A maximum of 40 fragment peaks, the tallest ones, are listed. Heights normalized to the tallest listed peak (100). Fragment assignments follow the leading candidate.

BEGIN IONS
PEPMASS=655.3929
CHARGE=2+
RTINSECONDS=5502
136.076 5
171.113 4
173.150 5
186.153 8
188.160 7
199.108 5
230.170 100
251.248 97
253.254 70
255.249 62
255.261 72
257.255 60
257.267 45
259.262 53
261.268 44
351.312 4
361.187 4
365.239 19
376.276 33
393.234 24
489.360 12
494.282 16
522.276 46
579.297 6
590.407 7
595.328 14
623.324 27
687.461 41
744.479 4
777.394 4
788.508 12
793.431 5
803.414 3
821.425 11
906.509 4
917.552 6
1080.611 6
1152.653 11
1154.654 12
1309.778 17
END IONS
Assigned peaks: y1 at 376.276; y2 at 489.360; y3 at 590.407; y4 at 687.461; y5 at 788.508; y6 at 917.552; b1 at 393.234; b2 at 522.276; b3 at 623.324; b5 at 821.425; b5-H2O at 803.414; a1 at 365.239; a2 at 494.282; a3 at 595.328; a5 at 793.431; p at 1309.778; imm(Y) at 136.076; tag ion at 230.170
Peptide: [+229.1629]-YETPTIK[+229.1629], probability 0.99
Modified residues: a TMT 6/10/11-plex tag on the N-terminus and a TMT 6/10/11-plex tag on K7
Precursor error: +1.3 ppm
Bonds covered: 6 of 6
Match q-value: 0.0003
Species: Mytilus galloprovincialis
Order not fixed by the main ion series: none

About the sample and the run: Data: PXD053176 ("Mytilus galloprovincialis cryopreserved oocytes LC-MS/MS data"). Source species: Mytilus galloprovincialis. The sample: material: oocytes; multiplexed conditions: seawater control, DMSO 1.5 M, ethylene glycol 1.5 M, each cryoprotectant with flash freezing or monitored slow freezing; fraction: 4. Digestion was done with trypsin. Instrument of acquisition: LTQ Orbitrap Elite.